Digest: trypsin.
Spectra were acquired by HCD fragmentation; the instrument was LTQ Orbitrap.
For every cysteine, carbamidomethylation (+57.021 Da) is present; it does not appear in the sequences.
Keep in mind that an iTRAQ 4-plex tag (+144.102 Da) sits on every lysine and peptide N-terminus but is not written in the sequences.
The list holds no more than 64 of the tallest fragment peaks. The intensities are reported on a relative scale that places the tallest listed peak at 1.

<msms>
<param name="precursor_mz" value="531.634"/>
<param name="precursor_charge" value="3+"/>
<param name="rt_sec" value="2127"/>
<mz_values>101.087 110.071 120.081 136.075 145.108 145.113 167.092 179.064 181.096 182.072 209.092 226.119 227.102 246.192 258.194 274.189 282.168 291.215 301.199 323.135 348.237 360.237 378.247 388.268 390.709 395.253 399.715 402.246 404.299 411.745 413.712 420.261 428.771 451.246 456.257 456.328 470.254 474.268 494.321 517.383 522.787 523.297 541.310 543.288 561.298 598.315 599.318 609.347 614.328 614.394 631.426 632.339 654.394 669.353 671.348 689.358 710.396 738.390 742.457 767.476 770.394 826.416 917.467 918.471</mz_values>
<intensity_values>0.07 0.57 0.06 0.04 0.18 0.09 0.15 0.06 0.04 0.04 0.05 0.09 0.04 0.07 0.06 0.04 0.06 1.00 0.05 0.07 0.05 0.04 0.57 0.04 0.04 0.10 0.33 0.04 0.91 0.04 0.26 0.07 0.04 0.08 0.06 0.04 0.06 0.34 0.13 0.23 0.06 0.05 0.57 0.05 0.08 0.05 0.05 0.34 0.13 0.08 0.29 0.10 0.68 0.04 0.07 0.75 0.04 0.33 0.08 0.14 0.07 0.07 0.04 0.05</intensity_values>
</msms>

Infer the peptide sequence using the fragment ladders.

The 3+ precursor ion, m/z 531.634, has neutral mass 1591.880 Da.

Reading from the C-terminal end, the y series starts at water plus a proton (19.018):
y1 291.215: +272.197 = K(+144.10)
y2 378.247: +87.032 = S
y3 541.310: +163.063 = Y
y4 654.394: +113.084 = L/I
y5 767.476: +113.082 = L/I
Between the last y ion and the whole peptide (MH+): 825.41 = a gap, not read here

From a start of one proton (1.007), the b ions read from the N-terminal end:
b1 258.194: +257.187 = L/I with the terminal +144.10
b3 474.268: +216.074 = a gap that fits D + T, or E + S (order open)
b4 561.298: +87.030 = S
b5 632.339: +71.041 = A
b6 689.358: +57.019 = G
b7 826.416: +137.058 = H

That gives L(216.074 Da)SAGHLLYSK; these steps do not settle the rest. I and L are not distinguished.

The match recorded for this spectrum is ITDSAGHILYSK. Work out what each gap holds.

TD weighs 216.075, for the gap of 216.074.
Its calculated mass is 1591.881 Da, and the precursor gives 1591.880.

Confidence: firm
Fragment annotation:
m/z 291.22: y1+
m/z 689.36: b6+
m/z 654.39: y4+
m/z 110.07: immonium H
m/z 541.31: y3+
m/z 378.25: y2+
m/z 474.27: b3+
m/z 413.71: b7++
m/z 145.11: cleaved tag
m/z 767.48: y5+
m/z 614.33: b5-H2O+
m/z 632.34: b5+
m/z 561.30: b4+
m/z 826.42: b7+
m/z 671.35: b6-H2O+
m/z 470.25: b8++
m/z 258.19: b1+
m/z 456.26: b3-H2O+
m/z 523.30: y3-H2O+
m/z 599.32: b10-H2O++
m/z 543.29: b4-H2O+
m/z 136.08: immonium Y
m/z 360.24: y2-H2O+
m/z 274.19: y1-NH3+